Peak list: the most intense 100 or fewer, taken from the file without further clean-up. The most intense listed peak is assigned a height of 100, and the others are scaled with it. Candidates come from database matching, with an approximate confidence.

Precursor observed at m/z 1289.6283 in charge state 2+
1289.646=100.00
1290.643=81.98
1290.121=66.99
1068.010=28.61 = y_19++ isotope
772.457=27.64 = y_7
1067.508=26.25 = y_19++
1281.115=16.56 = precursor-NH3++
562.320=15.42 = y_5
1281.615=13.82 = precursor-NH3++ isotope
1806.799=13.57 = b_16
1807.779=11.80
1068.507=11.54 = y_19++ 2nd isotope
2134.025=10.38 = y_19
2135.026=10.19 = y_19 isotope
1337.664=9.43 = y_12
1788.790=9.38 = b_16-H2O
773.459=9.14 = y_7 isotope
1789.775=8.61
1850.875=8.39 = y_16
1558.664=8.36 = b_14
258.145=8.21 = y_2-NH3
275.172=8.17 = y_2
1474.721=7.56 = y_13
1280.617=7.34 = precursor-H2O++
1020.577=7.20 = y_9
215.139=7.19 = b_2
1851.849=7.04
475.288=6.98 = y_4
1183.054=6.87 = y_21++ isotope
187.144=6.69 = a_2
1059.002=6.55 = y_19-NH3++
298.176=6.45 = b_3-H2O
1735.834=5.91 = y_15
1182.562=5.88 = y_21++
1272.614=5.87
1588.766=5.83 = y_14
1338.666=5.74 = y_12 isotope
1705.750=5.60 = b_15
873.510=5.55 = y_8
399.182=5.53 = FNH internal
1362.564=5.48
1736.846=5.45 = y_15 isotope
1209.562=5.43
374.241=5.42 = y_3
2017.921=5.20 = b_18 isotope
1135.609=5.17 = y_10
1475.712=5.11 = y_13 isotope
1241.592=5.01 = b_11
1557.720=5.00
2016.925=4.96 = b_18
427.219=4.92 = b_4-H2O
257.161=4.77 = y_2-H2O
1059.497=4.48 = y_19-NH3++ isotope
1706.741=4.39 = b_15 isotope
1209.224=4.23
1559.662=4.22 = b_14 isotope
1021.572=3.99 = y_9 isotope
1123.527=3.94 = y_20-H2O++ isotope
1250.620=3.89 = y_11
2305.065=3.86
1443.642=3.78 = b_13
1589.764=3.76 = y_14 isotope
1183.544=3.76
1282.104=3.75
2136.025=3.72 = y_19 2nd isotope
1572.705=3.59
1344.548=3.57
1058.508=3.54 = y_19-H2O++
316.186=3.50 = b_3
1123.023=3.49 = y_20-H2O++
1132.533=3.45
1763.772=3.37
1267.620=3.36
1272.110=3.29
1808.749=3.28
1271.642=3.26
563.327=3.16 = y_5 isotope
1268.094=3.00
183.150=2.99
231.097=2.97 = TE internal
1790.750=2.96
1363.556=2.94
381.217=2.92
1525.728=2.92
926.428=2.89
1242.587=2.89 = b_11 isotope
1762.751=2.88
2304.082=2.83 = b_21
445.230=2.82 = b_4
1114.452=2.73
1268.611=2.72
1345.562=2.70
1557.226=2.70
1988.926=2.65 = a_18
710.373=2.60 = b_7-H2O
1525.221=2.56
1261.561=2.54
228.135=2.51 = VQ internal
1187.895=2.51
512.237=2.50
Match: TLTEPSVDFNHSDDFTPISTVQK
Confidence in the match: 99%
Molecular formula: C113H172N28O41
Calculated monoisotopic mass: 2577.2235 Da
Precursor error: +7.2 ppm
Matched intensity: 54%
Cleavages seen: 17 of 22
Source protein: Rapamycin-insensitive companion of mTOR (RICTOR, Q6R327)
Organism: Homo sapiens
Precursor neutral mass: 2577.242 Da
Residues whose order the peaks leave open: T1-L2, P5-V7, P17-I18, Q22-K23

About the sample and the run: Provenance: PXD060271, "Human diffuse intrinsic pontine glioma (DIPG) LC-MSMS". Source organism: Homo sapiens. Proteolysis: trypsin. Instrument: Q Exactive HF; fragmentation: HCD.